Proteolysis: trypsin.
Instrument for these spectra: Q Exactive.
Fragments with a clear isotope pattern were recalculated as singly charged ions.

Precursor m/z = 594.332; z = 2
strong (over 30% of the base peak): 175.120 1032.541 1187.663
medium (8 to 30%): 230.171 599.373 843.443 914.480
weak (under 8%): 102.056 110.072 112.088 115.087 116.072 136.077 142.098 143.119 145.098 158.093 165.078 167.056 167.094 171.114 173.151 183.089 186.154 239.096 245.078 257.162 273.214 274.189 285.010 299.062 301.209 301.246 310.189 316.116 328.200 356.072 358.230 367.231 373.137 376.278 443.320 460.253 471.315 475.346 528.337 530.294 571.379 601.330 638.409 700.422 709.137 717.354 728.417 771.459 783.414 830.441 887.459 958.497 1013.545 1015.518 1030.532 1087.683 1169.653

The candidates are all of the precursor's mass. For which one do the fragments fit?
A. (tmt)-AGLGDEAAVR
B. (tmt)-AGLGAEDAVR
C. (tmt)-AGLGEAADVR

It is B, (tmt)-AGLGAEDAVR. For the b and y ions, the match counts are 12 for A, 15 for B and 13 for C.

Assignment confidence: confident, 99%
Fragment matches:
- 102.06: imm E
- 112.09: imm R-NH3
- 158.09: y1-NH3
- 175.12: y1
- 230.17: cleaved tag
- 257.16: y2-NH3
- 273.21: a1
- 274.19: y2
- 301.21: b1
- 316.12: internal AED
- 328.20: y3-NH3
- 358.23: b2
- 373.14: internal GAED
- 443.32: a3
- 460.25: y4
- 471.32: b3
- 528.34: b4
- 571.38: a5
- 599.37: b5
- 700.42: a6
- 717.35: y7
- 728.42: b6
- 830.44: y8
- 843.44: b7
- 887.46: y9
- 914.48: b8
- 1013.55: b9
- 1187.66: prec